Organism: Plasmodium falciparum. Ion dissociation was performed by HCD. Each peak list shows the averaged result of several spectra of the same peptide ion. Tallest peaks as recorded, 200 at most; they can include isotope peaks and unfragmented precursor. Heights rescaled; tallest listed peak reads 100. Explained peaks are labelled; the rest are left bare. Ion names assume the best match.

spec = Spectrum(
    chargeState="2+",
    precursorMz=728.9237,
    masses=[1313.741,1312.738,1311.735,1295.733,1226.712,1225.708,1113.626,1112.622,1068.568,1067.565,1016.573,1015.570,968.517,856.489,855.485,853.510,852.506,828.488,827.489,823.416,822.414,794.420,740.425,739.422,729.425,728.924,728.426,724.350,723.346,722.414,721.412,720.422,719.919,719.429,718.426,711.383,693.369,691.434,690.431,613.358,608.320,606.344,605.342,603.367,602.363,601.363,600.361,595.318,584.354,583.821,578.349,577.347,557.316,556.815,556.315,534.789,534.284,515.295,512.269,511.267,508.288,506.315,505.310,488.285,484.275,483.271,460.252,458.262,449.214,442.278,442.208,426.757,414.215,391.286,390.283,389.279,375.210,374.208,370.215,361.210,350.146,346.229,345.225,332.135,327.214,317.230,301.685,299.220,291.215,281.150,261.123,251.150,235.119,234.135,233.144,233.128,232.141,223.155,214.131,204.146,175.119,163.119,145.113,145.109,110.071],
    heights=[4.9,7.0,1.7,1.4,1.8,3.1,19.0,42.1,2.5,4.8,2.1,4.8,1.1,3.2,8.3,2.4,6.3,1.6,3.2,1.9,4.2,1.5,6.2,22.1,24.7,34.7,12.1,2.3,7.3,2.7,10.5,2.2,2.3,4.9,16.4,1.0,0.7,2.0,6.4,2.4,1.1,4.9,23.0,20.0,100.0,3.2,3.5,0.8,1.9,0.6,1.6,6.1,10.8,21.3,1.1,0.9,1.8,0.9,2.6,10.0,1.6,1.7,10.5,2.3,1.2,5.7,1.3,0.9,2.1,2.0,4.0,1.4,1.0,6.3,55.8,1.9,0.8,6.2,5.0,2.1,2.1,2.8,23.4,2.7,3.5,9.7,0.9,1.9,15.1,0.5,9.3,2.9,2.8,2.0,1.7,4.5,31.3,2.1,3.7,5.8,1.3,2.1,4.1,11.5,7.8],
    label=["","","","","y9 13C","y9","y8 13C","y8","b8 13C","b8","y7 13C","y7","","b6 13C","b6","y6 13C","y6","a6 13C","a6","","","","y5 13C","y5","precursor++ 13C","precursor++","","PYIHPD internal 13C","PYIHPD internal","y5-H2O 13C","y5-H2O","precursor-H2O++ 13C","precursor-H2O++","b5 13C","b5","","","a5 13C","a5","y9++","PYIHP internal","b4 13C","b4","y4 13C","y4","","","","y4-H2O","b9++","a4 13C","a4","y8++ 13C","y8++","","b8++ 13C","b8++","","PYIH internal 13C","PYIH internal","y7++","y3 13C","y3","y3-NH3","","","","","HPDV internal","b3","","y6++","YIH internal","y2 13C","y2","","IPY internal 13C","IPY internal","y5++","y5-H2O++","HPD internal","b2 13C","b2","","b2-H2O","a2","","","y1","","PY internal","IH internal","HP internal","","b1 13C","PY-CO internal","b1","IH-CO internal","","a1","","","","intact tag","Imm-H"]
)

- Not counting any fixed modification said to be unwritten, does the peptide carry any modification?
  Yes, namely an iTRAQ 4-plex tag on the N-terminus and an iTRAQ 4-plex tag on K10.

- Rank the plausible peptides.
  (itraq4)-SIPYIHPDVK(itraq4), 99%

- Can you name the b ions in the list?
  b1, b2, b3, b4, b5, b6, b8 and b9.

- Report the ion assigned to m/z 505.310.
  Ion: y3. m/z: 505.310. Corresponds to the last 3 residues (DVK), charge 1+.

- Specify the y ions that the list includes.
  y1, y2, y3, y4, y5, y6, y7, y8 and y9.